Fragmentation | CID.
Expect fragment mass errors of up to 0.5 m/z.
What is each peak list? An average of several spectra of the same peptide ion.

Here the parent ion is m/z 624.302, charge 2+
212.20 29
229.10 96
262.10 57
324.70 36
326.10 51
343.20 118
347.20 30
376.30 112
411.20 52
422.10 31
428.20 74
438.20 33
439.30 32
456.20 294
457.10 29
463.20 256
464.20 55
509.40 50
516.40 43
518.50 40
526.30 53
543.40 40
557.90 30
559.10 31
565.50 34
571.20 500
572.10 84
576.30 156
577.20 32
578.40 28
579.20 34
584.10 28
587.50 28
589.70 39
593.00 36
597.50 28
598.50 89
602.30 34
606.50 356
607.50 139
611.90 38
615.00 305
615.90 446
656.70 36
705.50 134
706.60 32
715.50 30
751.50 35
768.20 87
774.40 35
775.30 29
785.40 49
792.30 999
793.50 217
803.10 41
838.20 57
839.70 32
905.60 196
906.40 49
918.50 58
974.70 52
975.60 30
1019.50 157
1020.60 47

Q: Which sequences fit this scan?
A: NNNISELSNSR
Chance of being right: 99%

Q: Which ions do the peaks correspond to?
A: b(2)-NH3 = 212.20 | b(2) = 229.10 | y(2) = 262.10 | b(3)-NH3 = 326.10 | b(3) = 343.20 | y(3) = 376.30 | a(4) = 428.20 | b(4)-H2O = 438.20 | b(4) = 456.20 | b(4) isotope = 457.10 | y(4) = 463.20 | y(4) isotope = 464.20 | b(5)-NH3 = 526.30 | y(5) = 576.30 | y(5) isotope = 577.20 | parent-H2O++ = 615.00 | y(6) = 705.50 | y(6) isotope = 706.60 | y(7)-H2O = 774.40 | b(7) = 785.40 | y(7) = 792.30 | y(8) = 905.60 | y(8) isotope = 906.40 | y(9) = 1019.50 | y(9) isotope = 1020.60

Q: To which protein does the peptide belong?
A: TATA-binding protein-associated factor mot1 (mot1, O43065), residues 743 to 753.